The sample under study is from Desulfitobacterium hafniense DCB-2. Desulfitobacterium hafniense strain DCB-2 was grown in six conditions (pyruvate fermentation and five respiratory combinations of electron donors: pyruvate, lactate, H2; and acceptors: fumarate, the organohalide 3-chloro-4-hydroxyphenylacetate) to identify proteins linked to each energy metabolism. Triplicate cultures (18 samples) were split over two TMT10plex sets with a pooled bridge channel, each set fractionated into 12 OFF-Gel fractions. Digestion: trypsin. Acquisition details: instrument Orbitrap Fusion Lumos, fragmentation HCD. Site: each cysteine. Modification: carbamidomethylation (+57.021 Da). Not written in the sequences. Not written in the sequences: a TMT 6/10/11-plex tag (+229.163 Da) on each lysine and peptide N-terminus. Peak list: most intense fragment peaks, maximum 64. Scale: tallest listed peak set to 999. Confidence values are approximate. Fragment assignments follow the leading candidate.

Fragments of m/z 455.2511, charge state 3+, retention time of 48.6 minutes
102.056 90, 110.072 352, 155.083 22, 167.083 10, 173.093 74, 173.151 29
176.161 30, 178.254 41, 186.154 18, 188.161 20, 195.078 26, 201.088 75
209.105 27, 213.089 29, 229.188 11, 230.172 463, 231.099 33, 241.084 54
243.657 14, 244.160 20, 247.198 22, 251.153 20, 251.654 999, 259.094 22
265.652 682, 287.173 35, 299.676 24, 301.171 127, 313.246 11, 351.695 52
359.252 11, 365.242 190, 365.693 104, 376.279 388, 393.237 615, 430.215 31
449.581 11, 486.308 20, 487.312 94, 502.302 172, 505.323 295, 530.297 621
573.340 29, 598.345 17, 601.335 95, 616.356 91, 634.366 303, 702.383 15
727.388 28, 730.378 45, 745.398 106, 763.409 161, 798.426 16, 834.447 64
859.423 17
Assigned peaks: y1 376.279, y2 505.323, y3 634.366, y4 763.409, y5 834.447, b1 393.237, b2 530.297, b2^2 265.652, b3 601.335, b3^2 301.171, b4 730.378, b4^2 365.693, b5 859.423, b5^2 430.215, y1-NH3 359.252, y2-H2O 487.312, y2-H2O^2 244.160, y3-H2O 616.356, y4-H2O 745.398, a1 365.242, a2 502.302, a3 573.340, a4 702.383, internal AE-CO 173.093, internal AE 201.088, internal HA 209.105, internal EE-CO 231.099, internal EE-H2O 241.084, internal EE 259.094, imm(E) 102.056, imm(H) 110.072, tag ion 230.172
Top candidate: YHAEEEK
How sure: near certain, 99%
Modifications: only the fixed ones
Formula: C55[13C]8H96N12[15N]2O19
Theoretical neutral mass: 1362.7185 Da
Explained intensity: 78%
Organism: Desulfitobacterium hafniense
Measured neutral mass: 1362.731 Da